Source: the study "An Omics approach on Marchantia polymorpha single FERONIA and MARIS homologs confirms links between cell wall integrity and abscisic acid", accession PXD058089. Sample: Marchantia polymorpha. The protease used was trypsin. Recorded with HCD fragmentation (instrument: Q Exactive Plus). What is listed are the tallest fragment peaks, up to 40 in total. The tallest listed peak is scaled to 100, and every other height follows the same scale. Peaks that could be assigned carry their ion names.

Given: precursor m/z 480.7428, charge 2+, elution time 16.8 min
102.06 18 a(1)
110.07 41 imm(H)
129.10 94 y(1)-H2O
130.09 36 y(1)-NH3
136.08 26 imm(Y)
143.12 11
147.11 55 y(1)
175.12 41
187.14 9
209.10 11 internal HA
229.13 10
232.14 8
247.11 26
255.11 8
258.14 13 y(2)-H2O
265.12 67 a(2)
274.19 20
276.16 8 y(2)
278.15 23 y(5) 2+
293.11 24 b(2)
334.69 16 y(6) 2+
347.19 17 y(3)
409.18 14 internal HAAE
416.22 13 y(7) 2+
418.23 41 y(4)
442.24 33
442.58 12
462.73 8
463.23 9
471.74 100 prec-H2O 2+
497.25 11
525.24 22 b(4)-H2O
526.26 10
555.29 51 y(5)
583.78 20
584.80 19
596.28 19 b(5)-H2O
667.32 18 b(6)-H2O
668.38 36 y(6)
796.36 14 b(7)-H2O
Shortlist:
1. EYLHAAEK (almost certain, 99%)
Calculated monoisotopic mass: 959.4712 Da
Mass error: -0.2 ppm
Share of listed intensity explained: 75%
Cleavages seen: 7 of 7
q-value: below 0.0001
Observed mass: 959.471 Da
Order taken from the database: none